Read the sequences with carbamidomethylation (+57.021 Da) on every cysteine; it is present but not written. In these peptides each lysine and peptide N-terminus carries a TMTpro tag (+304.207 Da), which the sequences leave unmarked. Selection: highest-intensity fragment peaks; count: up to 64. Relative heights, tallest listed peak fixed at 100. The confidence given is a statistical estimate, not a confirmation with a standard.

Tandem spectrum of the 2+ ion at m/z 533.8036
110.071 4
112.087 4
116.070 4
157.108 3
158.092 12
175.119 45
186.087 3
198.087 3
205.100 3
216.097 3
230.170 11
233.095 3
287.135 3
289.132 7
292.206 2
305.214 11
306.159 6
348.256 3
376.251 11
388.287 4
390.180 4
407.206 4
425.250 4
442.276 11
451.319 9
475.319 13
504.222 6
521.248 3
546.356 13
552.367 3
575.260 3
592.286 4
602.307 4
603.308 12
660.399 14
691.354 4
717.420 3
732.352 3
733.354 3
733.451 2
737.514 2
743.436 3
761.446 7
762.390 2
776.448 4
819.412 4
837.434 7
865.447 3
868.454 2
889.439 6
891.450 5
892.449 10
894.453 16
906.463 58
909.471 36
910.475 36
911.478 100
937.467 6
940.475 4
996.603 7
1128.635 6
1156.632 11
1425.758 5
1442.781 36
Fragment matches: 175.119 y1 +R, 306.159 y2 +M, 407.206 y3 +T, 521.248 y4 +N, 592.286 y5 +A, 691.354 y6 +V, 376.251 b1 +A, 475.319 b2 +V, 546.356 b3 +A, 660.399 b4 +N, 761.446 b5 +T, 157.108 y1-H2O, 158.092 y1-NH3, 289.132 y2-NH3, 390.180 y3-NH3, 504.222 y4-NH3, 575.260 y5-NH3, 743.436 b5-H2O, 348.256 a1, 733.451 a5, 287.135 int. ANT, 112.087 immonium R-NH3, 305.214 tag ion
Assignment: AVANTMR
Probability: 99%
Mods: only the fixed ones | Monoisotopic mass: 1065.5926 Da | Mass error: +0.1 ppm | Share of listed intensity explained: 29% | Bond coverage: 6 of 6 | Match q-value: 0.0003 | From protein: T-complex protein 1 subunit epsilon (Cct5, P80316) | Neutral mass: 1065.593 Da

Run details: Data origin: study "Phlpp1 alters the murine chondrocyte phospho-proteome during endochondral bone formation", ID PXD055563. Sample organism: Mus musculus. Proteins were proteolysed with trypsin. Spectrometer: Orbitrap Fusion Lumos.